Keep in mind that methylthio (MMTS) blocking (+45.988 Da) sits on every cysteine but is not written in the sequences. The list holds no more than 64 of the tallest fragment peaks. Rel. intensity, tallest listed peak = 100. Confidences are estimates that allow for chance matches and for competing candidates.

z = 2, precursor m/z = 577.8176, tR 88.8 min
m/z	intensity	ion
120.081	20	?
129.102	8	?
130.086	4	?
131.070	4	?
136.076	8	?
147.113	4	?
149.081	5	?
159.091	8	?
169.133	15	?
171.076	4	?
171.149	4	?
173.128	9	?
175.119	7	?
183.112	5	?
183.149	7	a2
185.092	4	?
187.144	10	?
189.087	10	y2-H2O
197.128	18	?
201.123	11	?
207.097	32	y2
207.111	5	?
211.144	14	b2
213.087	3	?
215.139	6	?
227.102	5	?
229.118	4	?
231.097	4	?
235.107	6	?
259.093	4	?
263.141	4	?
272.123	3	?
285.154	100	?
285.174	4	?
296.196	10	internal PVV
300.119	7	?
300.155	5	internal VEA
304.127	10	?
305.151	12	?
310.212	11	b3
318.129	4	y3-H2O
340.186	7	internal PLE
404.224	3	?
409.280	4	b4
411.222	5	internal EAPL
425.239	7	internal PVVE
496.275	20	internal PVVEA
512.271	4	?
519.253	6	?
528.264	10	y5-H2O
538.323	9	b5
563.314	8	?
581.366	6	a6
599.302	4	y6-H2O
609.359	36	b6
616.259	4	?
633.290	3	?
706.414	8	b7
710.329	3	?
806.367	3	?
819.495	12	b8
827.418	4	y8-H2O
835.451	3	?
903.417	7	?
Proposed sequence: IPVVEAPLETS 0.99
Molecular formula: C52H87N11O18
Monoisotopic mass: 1153.6231 Da
Bond coverage: 8 of 10
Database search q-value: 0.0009
Peptide ends: one end was not made by the enzyme
Residues whose order the peaks leave open: I1-P2, T10-S11

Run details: The sample under study is from Marchantia polymorpha. Protein cleavage by trypsin. Run on Orbitrap Exploris 480, fragmented with HCD.